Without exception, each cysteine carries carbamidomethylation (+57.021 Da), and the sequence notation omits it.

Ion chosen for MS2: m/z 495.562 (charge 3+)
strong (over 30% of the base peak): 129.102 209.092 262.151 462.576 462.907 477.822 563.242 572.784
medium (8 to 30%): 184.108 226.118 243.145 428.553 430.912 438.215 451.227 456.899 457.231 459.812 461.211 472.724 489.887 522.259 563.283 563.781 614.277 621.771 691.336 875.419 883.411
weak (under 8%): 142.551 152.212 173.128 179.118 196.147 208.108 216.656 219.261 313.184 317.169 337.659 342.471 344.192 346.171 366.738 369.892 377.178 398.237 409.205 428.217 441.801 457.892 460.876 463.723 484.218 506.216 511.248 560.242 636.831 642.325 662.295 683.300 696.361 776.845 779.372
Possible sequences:
* NKTVS(ph)PSKGEDSR	firm, 99%
PTMs: phosphorylation on S5
Molecular formula: C56H98N19O26P
Calculated monoisotopic mass: 1483.6668 Da
Observed mass: 1483.664 Da
Peaks accounted for:
262.15	y2 +SR
377.18	y3 +D
506.22	y4 +E
563.24	y5 +G
691.34	y6 +K
346.17	y6(2+)
875.42	y8 +PS
438.22	y8(2+)
621.77	y11(2+) +TVS(ph)
243.15	b2 +NK
344.19	b3 +T
337.66	y6-NH3(2+)
472.72	y9-H3PO4(2+)
522.26	y10-H3PO4(2+)
572.78	y11-H3PO4(2+)
636.83	y12-H3PO4(2+)
226.12	b2-NH3
696.36	b7-H3PO4
563.28	b11-H3PO4(2+)
462.91	prec-H3PO4(3+)
489.89	prec-NH3(3+)
313.18	int PSK
614.28	int PSKGED

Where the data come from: Species listed for the study: Saccharomyces cerevisiae and Homo sapiens. Experimental condition: extract: phosphopeptides (Fe(III)-IMAC enrichment). Instrument = Orbitrap Fusion Lumos.